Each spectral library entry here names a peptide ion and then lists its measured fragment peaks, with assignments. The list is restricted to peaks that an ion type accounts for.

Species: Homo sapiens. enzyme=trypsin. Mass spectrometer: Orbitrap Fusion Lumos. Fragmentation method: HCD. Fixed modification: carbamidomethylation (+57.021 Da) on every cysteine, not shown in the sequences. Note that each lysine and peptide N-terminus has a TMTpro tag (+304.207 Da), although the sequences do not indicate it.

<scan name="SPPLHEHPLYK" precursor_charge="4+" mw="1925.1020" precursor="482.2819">
<ms2>
<peak mz="136.075" intensity="17" ann="imm Y"/>
<peak mz="183.149" intensity="28" ann="int(PL-CO)"/>
<peak mz="211.144" intensity="11" ann="int(PL)"/>
<peak mz="249.098" intensity="7" ann="int(HE-H2O)"/>
<peak mz="267.108" intensity="16" ann="int(HE)"/>
<peak mz="305.214" intensity="11" ann="intact tag"/>
<peak mz="368.203" intensity="6" ann="b7(3+)"/>
<peak mz="392.246" intensity="77" ann="b1"/>
<peak mz="412.763" intensity="6" ann="y4(2+)"/>
<peak mz="418.750" intensity="33" ann="b5(2+)"/>
<peak mz="451.319" intensity="56" ann="y1"/>
<peak mz="551.801" intensity="74" ann="b7(2+)"/>
<peak mz="614.302" intensity="7" ann="int(PLHEH)"/>
<peak mz="614.344" intensity="10" ann="y7(2+)"/>
<peak mz="614.382" intensity="100" ann="y2"/>
<peak mz="671.440" intensity="10" ann="a4"/>
<peak mz="699.435" intensity="39" ann="b4"/>
<peak mz="711.355" intensity="7" ann="int(PPLHEH)"/>
<peak mz="719.411" intensity="7" ann="y9(2+)"/>
<peak mz="727.466" intensity="18" ann="y3"/>
<peak mz="824.518" intensity="38" ann="y4"/>
<peak mz="836.492" intensity="9" ann="b5"/>
<peak mz="965.534" intensity="23" ann="b6"/>
</ms2>
</scan>
Reliability: confident, 99%